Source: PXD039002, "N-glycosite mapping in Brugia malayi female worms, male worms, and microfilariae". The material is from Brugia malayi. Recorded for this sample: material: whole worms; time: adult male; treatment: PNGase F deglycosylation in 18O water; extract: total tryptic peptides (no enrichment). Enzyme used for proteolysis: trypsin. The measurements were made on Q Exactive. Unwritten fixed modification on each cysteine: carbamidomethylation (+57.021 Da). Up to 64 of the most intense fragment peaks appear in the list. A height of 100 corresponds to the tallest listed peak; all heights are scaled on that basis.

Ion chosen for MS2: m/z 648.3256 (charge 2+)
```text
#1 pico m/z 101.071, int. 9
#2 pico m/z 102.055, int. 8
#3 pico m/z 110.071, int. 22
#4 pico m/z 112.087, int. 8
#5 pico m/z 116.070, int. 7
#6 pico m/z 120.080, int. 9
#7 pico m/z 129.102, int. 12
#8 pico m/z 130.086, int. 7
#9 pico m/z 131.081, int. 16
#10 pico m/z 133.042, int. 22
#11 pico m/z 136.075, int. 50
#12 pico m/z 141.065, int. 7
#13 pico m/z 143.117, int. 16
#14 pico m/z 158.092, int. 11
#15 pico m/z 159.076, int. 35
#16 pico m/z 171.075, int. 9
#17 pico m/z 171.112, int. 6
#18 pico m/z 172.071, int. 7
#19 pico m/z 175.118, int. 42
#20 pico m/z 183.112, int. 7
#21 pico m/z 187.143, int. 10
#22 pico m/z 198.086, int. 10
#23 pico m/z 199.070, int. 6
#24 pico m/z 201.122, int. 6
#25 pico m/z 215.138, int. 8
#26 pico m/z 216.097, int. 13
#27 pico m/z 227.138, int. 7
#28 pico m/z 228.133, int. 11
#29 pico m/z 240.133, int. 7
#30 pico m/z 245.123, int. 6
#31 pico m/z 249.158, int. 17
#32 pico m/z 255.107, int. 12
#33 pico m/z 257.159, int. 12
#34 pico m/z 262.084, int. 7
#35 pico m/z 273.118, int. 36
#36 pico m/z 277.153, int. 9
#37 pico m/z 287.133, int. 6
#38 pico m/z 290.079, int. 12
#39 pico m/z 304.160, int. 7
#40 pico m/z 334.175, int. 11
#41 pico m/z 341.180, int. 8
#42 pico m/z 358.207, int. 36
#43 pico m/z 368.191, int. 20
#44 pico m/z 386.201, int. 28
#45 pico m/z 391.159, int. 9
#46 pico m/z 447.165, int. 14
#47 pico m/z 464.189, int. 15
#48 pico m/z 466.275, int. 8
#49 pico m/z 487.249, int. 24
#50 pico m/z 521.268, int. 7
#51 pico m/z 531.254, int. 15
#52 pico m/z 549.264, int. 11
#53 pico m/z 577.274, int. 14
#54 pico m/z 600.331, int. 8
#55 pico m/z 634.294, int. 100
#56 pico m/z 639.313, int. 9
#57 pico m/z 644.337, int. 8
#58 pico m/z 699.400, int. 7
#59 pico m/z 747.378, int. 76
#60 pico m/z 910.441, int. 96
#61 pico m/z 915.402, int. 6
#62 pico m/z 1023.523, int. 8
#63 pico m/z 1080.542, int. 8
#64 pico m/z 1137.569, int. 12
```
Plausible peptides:
- TGGGLYLGLCER | 0.99
Chemical formula: C55H90N16O18S
Theoretical neutral mass: 1294.6340 Da
Intensity explained: 81%
Bonds covered: 10 of 11
Measured neutral mass: 1294.637 Da
Interpreted peaks: y5 (634.294), y7 (910.441), y6 (747.378), imm. Y (136.075), y1 (175.118), b4 (273.118), a5 (358.207), b2 (159.076), b5 (386.201), imm. C(cam) (133.042), b5-H2O (368.191), internal LY-CO (249.158), a2 (131.081), internal GL-CO (143.117), y3 (464.189), b6-H2O (531.254), y4 (577.274), y3-NH3 (447.165), b3 (216.097), internal CE (290.079), b4-H2O (255.107), y10 (1137.569), internal GLY (334.175), y1-NH3 (158.092), internal GGL (228.133), b6 (549.264), b3-H2O (198.086), precursor-H2O^2+ (639.313), internal LY (277.153), y8 (1023.523), b7-H2O (644.337), imm. E (102.055), imm. R-NH3 (112.087), y9 (1080.542), internal CE-CO (262.084), y2 (304.160), internal GGG (172.071), b2-H2O (141.065), a6 (521.268), a4 (245.123), y2-NH3 (287.133), internal GL (171.112)